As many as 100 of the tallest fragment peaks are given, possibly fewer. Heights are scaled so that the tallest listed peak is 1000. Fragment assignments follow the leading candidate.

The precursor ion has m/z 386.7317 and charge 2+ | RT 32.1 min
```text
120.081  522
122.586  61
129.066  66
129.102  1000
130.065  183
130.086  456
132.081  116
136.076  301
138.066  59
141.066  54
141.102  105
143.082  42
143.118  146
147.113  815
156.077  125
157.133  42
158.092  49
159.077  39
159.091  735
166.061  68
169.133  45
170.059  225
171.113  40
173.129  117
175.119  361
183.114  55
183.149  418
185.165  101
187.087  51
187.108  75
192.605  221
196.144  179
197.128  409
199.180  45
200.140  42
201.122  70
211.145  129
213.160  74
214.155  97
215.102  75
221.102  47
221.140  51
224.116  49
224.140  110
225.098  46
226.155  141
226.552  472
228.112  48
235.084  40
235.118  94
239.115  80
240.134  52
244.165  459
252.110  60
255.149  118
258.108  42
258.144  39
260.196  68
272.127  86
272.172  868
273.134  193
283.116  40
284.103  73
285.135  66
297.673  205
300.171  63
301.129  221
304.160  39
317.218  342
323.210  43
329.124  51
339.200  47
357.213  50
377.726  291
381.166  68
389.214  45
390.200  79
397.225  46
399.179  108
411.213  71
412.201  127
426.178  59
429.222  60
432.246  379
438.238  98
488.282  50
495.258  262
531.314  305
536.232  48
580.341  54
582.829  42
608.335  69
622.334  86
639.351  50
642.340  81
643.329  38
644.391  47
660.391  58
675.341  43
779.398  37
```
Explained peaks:
129.102: y1-H2O
130.086: y1-NH3
147.113: y1
214.155: a2
224.140: b2-H2O
260.196: y2
317.218: y3
323.210: b3-H2O
377.726: precursor-H2O++
432.246: y4
438.238: b4-H2O
495.258: b5-H2O
531.314: y5
608.335: b6-H2O
644.391: y6
Top candidate: QLVDGIK
Assignment confidence: 0.99
Other possibilities: none close
Precursor error: -0.3 ppm | Share of listed intensity explained: 29% | Bonds covered: 6 of 6 | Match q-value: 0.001 | Observed mass: 771.449 Da | Termini: one end was not made by the enzyme | Order not shown by the fragments: none

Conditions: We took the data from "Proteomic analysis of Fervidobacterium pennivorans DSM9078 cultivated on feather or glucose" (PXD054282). Material from Fervidobacterium pennivorans DSM 9078 was analysed. Enzyme used for proteolysis: trypsin. Note that the instrument was Orbitrap Exploris 480.